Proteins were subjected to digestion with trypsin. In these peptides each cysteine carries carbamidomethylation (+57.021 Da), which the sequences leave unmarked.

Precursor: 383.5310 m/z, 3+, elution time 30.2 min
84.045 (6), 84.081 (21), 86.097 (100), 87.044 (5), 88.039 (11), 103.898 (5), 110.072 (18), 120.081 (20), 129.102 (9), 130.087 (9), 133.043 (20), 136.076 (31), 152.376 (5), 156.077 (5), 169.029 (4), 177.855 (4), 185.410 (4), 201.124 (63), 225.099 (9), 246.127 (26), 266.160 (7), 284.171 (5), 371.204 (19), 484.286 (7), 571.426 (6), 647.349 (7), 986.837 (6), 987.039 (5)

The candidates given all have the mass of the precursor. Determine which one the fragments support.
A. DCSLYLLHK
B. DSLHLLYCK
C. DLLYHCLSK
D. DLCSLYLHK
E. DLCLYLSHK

E

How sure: near certain
Fragment annotation: 84.081 = Imm-K-NH3, 86.097 = Imm-L/I, 88.039 = a1, 110.072 = Imm-H, 129.102 = y1-H2O, 130.087 = y1-NH3, 133.043 = Imm-C(cam), 136.076 = Imm-Y, 201.124 = a2, 225.099 = SH internal, 266.160 = y2-H2O, 284.171 = y2, 371.204 = y3, 484.286 = y4, 647.349 = y5